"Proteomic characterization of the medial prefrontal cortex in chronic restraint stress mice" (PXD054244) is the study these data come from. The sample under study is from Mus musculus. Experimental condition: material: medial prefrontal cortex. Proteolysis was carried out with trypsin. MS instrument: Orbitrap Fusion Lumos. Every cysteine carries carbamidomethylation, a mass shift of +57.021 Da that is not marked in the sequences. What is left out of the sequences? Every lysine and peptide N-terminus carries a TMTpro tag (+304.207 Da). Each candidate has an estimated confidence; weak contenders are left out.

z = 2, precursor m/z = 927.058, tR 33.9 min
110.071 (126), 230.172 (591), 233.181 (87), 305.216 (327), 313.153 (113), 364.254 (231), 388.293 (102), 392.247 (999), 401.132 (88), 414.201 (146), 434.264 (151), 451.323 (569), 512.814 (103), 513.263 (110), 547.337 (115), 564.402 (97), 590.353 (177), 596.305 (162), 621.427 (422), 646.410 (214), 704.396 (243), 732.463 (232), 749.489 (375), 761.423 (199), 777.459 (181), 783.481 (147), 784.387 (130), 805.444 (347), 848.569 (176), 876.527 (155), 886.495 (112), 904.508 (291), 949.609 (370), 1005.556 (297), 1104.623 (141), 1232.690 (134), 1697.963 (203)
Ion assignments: 451.323 = y1 +K, 564.402 = y2 +L, 621.427 = y3 +G, 749.489 = y4 +Q, 848.569 = y5 +V, 949.609 = y6 +T, 392.247 = b1 +S, 590.353 = b3 +PT, 704.396 = b4 +N, 805.444 = b5 +T, 904.508 = b6 +V, 1005.556 = b7 +T, 1104.623 = b8 +V, 1232.690 = b9 +Q, 732.463 = y4-NH3, 886.495 = b6-H2O, 364.254 = a1, 313.153 = internal PTN, 414.201 = internal PTNT, 305.216 = intact tag
Possible identities: {"SPTNTVTVQGLK": 0.99}
Bond coverage: 10 of 11
From protein: Ephrin type-B receptor 2 (Ephb2, P54763)
Location: 488-499
Species: Mus musculus
Measured neutral mass: 1852.101 Da